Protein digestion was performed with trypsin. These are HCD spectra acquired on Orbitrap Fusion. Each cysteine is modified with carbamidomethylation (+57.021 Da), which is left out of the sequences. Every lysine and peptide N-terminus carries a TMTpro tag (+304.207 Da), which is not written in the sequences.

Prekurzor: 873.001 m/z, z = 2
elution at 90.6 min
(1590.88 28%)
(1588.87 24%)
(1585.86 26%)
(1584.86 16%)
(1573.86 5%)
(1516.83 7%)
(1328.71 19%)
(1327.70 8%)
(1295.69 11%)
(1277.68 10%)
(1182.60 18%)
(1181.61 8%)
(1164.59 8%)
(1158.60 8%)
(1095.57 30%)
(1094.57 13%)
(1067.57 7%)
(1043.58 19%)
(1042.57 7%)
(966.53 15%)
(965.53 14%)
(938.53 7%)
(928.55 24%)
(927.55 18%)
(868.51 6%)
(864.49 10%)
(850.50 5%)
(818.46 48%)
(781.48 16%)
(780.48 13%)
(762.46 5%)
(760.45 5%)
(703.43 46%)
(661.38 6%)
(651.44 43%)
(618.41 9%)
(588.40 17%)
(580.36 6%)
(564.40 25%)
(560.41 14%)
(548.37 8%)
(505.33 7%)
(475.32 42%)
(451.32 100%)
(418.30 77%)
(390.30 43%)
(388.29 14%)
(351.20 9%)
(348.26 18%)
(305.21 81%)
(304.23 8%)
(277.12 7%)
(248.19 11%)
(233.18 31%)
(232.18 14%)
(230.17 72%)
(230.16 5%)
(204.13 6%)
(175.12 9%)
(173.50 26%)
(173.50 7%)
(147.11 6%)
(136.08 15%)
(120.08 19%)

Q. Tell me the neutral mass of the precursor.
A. (m/z − 1.00728) × 2 = 1743.987 Da.

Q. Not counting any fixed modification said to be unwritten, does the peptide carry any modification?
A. Modifications to report: none.

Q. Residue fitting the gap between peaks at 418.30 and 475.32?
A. The interval measures 57.02 and matches glycine (G), residue mass 57.02.

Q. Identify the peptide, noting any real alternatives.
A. LGLDDFESLK
Probability correct: 0.99
Also possible: none

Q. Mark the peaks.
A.
451.32 y1
305.21 whole tag
418.30 b1
818.46 b5
703.43 b4
390.30 a1
651.44 y3
475.32 b2
564.40 y2
120.08 immonium F
927.55 y5
588.40 b3
966.53 b6+i
965.53 b6
560.41 a3
1094.57 b7
780.48 y4
864.49 prec-17(2+)
1327.70 y9
1181.61 b8
277.12 internal FE
1042.57 y6
762.46 y4-18

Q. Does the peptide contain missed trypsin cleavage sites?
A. None.

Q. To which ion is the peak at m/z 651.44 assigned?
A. The signal at m/z 651.44 is annotated y3: the last 3 residues (SLK), charge 1+.